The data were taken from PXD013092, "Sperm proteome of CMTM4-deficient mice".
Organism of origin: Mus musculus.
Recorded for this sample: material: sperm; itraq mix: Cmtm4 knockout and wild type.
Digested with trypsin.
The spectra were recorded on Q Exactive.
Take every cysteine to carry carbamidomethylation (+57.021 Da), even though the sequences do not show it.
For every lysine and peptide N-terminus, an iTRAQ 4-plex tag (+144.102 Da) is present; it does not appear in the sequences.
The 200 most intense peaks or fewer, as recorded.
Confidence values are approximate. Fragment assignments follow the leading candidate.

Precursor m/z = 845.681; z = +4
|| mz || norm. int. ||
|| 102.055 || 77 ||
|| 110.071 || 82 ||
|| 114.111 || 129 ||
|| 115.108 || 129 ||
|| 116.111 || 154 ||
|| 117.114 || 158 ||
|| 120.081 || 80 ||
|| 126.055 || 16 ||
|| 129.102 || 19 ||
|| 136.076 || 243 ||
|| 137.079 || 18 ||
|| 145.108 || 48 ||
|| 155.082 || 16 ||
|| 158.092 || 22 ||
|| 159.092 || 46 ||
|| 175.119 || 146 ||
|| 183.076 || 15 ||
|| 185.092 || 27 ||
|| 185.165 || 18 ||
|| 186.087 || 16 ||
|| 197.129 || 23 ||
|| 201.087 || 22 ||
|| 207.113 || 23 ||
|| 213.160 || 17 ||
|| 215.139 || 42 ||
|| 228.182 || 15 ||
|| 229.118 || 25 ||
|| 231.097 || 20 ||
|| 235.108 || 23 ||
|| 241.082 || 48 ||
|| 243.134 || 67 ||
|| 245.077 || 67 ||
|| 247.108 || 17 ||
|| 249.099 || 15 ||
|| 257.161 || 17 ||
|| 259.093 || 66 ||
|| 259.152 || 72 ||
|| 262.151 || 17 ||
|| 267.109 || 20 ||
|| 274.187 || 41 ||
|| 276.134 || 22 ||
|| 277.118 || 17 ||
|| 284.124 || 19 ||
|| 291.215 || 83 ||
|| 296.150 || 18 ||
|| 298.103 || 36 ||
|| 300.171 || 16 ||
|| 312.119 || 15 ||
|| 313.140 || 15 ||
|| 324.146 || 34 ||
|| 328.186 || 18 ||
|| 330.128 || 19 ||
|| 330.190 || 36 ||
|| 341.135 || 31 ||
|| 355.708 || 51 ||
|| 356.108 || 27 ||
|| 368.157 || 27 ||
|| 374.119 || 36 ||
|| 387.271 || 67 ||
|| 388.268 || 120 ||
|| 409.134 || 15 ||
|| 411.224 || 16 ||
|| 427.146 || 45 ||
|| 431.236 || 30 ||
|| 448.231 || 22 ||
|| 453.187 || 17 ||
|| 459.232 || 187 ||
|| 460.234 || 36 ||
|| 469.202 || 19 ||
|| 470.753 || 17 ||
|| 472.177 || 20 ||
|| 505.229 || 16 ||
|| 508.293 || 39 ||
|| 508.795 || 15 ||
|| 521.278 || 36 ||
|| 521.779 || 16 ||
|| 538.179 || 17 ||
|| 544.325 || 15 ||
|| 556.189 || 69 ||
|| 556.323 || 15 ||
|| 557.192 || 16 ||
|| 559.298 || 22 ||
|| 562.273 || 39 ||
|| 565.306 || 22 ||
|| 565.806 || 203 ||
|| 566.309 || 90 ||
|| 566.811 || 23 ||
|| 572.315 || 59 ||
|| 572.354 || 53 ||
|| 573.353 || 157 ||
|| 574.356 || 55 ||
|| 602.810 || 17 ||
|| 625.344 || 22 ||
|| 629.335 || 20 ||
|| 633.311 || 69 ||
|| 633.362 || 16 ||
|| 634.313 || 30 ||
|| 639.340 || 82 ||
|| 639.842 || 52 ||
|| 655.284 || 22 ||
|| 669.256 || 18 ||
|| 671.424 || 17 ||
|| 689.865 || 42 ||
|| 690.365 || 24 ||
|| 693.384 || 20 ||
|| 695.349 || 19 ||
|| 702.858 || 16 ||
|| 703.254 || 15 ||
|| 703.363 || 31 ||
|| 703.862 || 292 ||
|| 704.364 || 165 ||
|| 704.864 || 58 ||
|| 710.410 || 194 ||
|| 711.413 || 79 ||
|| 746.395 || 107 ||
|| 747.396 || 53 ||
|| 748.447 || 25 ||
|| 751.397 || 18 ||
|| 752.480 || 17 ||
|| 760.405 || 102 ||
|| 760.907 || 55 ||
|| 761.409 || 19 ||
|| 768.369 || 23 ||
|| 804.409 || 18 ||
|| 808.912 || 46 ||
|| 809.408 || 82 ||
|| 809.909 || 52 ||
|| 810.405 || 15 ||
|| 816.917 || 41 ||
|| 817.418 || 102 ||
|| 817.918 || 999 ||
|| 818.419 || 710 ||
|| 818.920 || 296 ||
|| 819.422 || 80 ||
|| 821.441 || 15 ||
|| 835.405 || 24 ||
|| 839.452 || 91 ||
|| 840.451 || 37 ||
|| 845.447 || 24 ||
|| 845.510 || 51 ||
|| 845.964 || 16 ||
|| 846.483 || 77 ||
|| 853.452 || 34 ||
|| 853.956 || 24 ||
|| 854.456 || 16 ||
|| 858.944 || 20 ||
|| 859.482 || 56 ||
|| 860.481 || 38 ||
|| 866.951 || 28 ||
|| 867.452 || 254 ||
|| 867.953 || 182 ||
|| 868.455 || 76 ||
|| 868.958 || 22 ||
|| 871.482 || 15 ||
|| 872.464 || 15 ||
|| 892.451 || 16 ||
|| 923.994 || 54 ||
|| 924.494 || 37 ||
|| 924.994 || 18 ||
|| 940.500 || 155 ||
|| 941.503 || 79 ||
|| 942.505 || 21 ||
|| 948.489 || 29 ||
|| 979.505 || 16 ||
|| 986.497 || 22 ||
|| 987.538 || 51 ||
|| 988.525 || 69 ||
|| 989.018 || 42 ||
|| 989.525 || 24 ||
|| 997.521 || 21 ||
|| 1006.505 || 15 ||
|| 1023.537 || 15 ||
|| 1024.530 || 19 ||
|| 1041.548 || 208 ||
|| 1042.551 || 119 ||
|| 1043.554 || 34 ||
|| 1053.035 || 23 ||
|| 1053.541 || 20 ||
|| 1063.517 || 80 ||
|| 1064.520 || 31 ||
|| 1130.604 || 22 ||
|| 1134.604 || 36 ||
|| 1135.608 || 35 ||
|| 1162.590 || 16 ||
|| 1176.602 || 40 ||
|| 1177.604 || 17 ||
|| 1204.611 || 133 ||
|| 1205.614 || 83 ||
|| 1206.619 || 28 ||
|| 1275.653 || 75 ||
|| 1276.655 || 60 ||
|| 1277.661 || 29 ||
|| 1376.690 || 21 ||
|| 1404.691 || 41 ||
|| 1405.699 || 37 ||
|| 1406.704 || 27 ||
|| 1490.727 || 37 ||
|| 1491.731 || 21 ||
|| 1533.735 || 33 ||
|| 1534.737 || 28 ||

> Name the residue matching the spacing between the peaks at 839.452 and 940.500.
Gap: 101.048 | Match: threonine (T) | Residue mass: 101.048

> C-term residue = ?
R, arginine.

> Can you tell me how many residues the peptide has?
The peptide has 26 residues.

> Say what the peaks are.
175.12 y1, 274.19 y2, 387.27 y3, 573.35 y4, 710.41 y5, 355.71 y5^2, 839.45 y6, 940.50 y7, 470.75 y7^2, 1041.55 y8, 521.28 y8^2, 1204.61 y9, 602.81 y9^2, 1275.65 y10, 1404.69 y11, 1533.74 y12, 259.15 b1, 330.19 b2, 459.23 b3, 572.32 b4, 629.34 b5, 508.29 b7^2, 1130.60 b8, 565.81 b8^2, 639.34 b9^2, 703.86 b10^2, 760.41 b11^2, 817.92 b12^2, 867.45 b13^2, 923.99 b14^2, 1053.04 b16^2, 158.09 y1-NH3, 257.16 y2-NH3, 556.32 y4-NH3, 693.38 y5-NH3, 821.44 y6-H2O, 411.22 y6-H2O^2, 1023.54 y8-H2O, 1024.53 y8-NH3, 695.35 b10-NH3^2, 751.40 b11-H2O^2, 808.91 b12-H2O^2, 809.41 b12-NH3^2, 858.94 b13-NH3^2, 979.51 b15-H2O^2, 431.24 a3, 544.33 a4, 183.08 int. AE-H2O, 185.17 int. VL-CO, 201.09 int. AE, 207.11 int. AY-CO, 213.16 int. VL, 215.14 int. EI-CO, 229.12 int. LD, 231.10 int. TE, 235.11 int. AY, 241.08 int. EE-H2O, 243.13 int. EI, 249.10 int. EH-H2O, 259.09 int. EE, 267.11 int. EH, 277.12 int. FE, 296.15 int. HW-CO, 300.17 int. WL, 312.12 int. EEA-H2O, 324.15 int. HW, 328.19 int. LDV, 330.13 int. EEA, 368.16 int. TEH, 453.19 int. EHW, 469.20 int. TTEH, 505.23 int. DFEL, 559.30 int. GNKD, 102.06 immonium E, 110.07 immonium H, 120.08 immonium F, 136.08 immonium Y, 159.09 immonium W, 145.11 cleaved tag, 114.11 tag reporter, 115.11 tag reporter, 116.11 tag reporter, 117.11 tag reporter, 137.08 immonium Y iso1, 460.23 b3 iso1, 508.80 b7^2 iso1, 521.78 y8^2 iso1, 566.31 b8^2 iso1, 566.81 b8^2 iso2, 574.36 y4 iso1, 639.84 b9^2 iso1, 704.36 b10^2 iso1, 704.86 b10^2 iso2, 711.41 y5 iso1, 760.91 b11^2 iso1, 761.41 b11^2 iso2, 809.91 b12-NH3^2 iso1, 810.41 b12-NH3^2 iso2, 818.42 b12^2 iso1, 818.92 b12^2 iso2, 819.42 b12^2 iso3, 840.45 y6 iso1, 867.95 b13^2 iso1, 868.46 b13^2 iso2, 868.96 b13^2 iso3, 924.49 b14^2 iso1, 924.99 b14^2 iso2, 941.50 y7 iso1, 942.51 y7 iso2, 1042.55 y8 iso1, 1043.55 y8 iso2, 1053.54 b16^2 iso1, 1205.61 y9 iso1, 1206.62 y9 iso2, 1276.66 y10 iso1, 1277.66 y10 iso2, 1405.70 y11 iso1, 1406.70 y11 iso2, 1534.74 y12 iso1

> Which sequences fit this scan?
NAEIGNKDFELDVLEEAYTTEHWLVR
P(correct): 0.99

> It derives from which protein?
Dolichyl-diphosphooligosaccharide--protein glycosyltransferase subunit STT3A (Stt3a, P46978), residues 665 to 690.